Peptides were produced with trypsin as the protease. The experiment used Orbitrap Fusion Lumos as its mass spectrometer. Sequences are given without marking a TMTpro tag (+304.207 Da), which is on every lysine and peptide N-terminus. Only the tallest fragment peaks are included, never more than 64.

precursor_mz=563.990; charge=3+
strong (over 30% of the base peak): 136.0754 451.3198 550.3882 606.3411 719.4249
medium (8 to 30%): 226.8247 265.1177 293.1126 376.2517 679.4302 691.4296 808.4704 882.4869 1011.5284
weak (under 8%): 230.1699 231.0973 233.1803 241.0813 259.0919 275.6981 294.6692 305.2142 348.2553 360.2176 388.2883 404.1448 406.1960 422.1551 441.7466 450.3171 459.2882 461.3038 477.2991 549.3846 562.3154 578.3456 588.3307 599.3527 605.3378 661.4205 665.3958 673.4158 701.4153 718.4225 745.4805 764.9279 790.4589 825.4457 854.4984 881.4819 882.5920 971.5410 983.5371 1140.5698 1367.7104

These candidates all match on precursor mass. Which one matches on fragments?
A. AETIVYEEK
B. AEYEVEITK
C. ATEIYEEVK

ATEIYEEVK, labeled C. Matches (b and y ions) = 5 for A, 2 for B and 13 for C.

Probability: 99%
Peak annotations: 136.0754 Imm-Y, 231.0973 int. TE, 241.0813 int. EE-H2O, 259.0919 int. EE, 265.1177 int. YE-CO, 275.6981 y2++, 293.1126 int. YE, 305.2142 intact tag, 348.2553 a1+, 376.2517 b1+, 404.1448 int. YEE-H2O, 406.1960 int. EIY, 422.1551 int. YEE, 451.3198 y1+, 459.2882 b2-H2O+, 477.2991 b2+, 550.3882 y2+, 578.3456 a3+, 588.3307 b3-H2O+, 606.3411 b3+, 661.4205 y3-H2O+, 679.4302 y3+, 691.4296 a4+, 701.4153 b4-H2O+, 719.4249 b4+, 790.4589 y4-H2O+, 808.4704 y4+, 854.4984 a5+, 882.4869 b5+, 971.5410 y5+, 983.5371 a6+, 1011.5284 b6+, 1140.5698 b7+